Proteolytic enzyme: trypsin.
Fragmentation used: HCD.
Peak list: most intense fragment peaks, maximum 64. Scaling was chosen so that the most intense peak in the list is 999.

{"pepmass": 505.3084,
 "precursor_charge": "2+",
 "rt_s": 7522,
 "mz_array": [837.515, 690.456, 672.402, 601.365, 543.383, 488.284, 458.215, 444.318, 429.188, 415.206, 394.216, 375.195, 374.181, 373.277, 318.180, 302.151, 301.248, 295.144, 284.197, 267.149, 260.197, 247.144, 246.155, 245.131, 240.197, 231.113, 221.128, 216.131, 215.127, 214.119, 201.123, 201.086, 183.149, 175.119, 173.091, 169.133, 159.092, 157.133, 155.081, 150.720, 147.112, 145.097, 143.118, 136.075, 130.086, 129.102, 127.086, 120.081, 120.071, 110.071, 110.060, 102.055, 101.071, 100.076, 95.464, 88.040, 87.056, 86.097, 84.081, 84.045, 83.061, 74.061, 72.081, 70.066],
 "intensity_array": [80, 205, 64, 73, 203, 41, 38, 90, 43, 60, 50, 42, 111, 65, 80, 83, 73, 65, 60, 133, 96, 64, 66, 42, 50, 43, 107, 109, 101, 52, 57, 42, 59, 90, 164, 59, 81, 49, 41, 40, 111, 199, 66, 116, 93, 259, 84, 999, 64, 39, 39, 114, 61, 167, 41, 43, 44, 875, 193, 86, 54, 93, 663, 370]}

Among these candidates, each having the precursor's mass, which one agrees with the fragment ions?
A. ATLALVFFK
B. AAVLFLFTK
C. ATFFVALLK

C, peptide ATFFVALLK.

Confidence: 0.99
Identified fragments:
* 147.112 = y1+
* 260.197 = y2+
* 373.277 = y3+
* 444.318 = y4+
* 543.383 = y5+
* 690.456 = y6+
* 837.515 = y7+
* 173.091 = b2+
* 129.102 = y1-H2O+
* 130.086 = y1-NH3+
* 155.081 = b2-H2O+
* 302.151 = b3-H2O+
* 145.097 = a2+
* 247.144 = int. FV
* 267.149 = int. FF-CO
* 284.197 = int. VAL
* 295.144 = int. FF
* 318.180 = int. FVA
* 72.081 = imm(V)
* 74.061 = imm(T)
* 84.081 = imm(K-NH3)
* 86.097 = imm(L/I)
* 120.081 = imm(F)